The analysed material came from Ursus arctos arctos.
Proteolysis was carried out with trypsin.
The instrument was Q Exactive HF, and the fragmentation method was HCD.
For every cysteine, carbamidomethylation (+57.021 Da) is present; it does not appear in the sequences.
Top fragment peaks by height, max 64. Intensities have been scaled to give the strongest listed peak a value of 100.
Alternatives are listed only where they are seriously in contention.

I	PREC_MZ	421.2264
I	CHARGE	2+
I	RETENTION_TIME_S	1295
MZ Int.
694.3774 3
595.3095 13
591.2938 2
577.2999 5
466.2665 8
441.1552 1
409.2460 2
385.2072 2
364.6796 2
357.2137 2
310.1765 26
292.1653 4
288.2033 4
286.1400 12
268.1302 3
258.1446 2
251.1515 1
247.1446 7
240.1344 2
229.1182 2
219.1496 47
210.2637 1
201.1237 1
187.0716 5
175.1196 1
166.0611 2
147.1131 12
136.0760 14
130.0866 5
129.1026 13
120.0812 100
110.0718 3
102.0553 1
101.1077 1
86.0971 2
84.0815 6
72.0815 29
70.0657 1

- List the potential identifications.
  #1 FVEGVYK (prob. 0.99)

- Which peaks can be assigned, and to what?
  immonium V at 72.0815 | immonium K-17 at 84.0815 | immonium K at 101.1077 | immonium E at 102.0553 | immonium F at 120.0812 | y1-18 at 129.1026 | y1-17 at 130.0866 | immonium Y at 136.0760 | y1 at 147.1131 | internal-EG at 187.0716 | internal-VE-28 at 201.1237 | a2 at 219.1496 | internal-VE at 229.1182 | b2 at 247.1446 | internal-VEG-18 at 268.1302 | internal-VEG at 286.1400 | y2-18 at 292.1653 | y2 at 310.1765 | internal-VEGV at 385.2072 | y3 at 409.2460 | y4 at 466.2665 | y5-18 at 577.2999 | y5 at 595.3095 | y6 at 694.3774

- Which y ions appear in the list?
  y1, y2, y3, y4, y5 and y6.

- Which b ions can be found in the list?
  b2.

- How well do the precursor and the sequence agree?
  Calculation gives m/z 421.2264, hence an error of +0.1 ppm.